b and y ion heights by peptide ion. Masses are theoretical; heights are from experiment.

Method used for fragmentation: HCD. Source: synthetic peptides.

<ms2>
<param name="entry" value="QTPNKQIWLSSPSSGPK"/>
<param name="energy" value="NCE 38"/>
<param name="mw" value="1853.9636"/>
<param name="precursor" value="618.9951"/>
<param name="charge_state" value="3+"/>
<productMz>147.113 230.114 244.166 286.656 301.187 388.219 475.251 569.304 572.304 659.336 697.363 746.368 810.447 859.452 1045.531 1158.615 1286.674</productMz>
<I>5.0 15.0 25.0 7.0 31.0 25.0 11.0 5.0 81.0 35.0 2.0 100.0 4.0 55.0 31.0 8.0 2.0</I>
<assignment>"y1" "b2" "y2" "y6++" "y3" "y4" "y5" "b5" "y6" "y7" "b6" "y8" "b7" "y9" "y10" "y11" "y12"</assignment>
</ms2>

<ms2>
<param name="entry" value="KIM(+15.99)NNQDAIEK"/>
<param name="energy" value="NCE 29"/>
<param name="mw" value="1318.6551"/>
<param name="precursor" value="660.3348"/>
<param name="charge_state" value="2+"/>
<productMz>147.113 276.155 389.239 460.277 539.745 596.287 860.393 931.448 1044.514 1078.483 1173.557 1191.567</productMz>
<I>75.4 82.6 24.6 66.7 23.2 23.2 58.0 100.0 60.9 69.6 43.5 20.3</I>
<assignment>"y1" "y2" "y3" "y4" "y9++" "y10++" "b7" "y8" "b9" "y9" "b10" "y10"</assignment>
</ms2>

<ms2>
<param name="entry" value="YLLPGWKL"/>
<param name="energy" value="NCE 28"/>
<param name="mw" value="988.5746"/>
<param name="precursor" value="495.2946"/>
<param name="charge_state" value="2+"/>
<productMz>132.102 260.197 277.155 300.679 357.221 390.239 446.276 503.298 600.350 713.434 730.392 826.519</productMz>
<I>1.0 8.0 87.0 10.0 7.0 7.0 3.0 5.0 100.0 47.0 1.0 6.0</I>
<assignment>"y1" "y2" "b2" "y5++" "y6++" "b3" "y3" "y4" "y5" "y6" "b6" "y7"</assignment>
</ms2>

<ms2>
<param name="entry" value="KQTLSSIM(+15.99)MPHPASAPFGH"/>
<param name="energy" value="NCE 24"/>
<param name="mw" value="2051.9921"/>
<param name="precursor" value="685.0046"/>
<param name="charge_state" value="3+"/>
<productMz>156.077 635.818 684.344 783.378 791.861 848.403 898.927 949.469 962.956</productMz>
<I>21.9 3.1 100.0 9.4 6.2 3.1 9.4 6.2 3.1</I>
<assignment>"y1" "b11++" "b12++" "y8" "y15++" "y16++" "y17++" "b18++" "y18++"</assignment>
</ms2>

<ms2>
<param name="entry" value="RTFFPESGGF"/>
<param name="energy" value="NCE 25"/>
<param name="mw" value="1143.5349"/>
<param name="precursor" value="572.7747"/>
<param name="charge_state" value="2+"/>
<productMz>166.086 223.108 258.156 280.129 325.176 367.161 389.698 405.224 433.214 461.725 490.235 496.204 552.293 593.257 649.346 740.325 778.388 865.420 922.442 979.463</productMz>
<I>50.0 41.0 1.0 13.0 4.0 20.0 6.0 9.0 3.0 3.0 11.0 2.0 100.0 68.0 3.0 7.0 48.0 34.0 43.0 57.0</I>
<assignment>"y1" "y2" "b2" "y3" "b5++" "y4" "b6++" "b3" "b7++" "b8++" "b9++" "y5" "b4" "y6" "b5" "y7" "b6" "b7" "b8" "b9"</assignment>
</ms2>

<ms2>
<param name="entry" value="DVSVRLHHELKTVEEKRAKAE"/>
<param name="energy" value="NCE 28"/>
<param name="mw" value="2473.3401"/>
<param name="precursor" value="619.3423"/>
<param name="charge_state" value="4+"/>
<productMz>148.060 351.716 472.757 537.278 556.641 701.407 754.089 765.928 807.447 886.968</productMz>
<I>33.3 33.3 16.7 50.0 66.7 33.3 100.0 16.7 50.0 16.7</I>
<assignment>"y1" "y6++" "b8++" "b9++" "y14+++" "y12++" "y19+++" "y13++" "b7" "b15++"</assignment>
</ms2>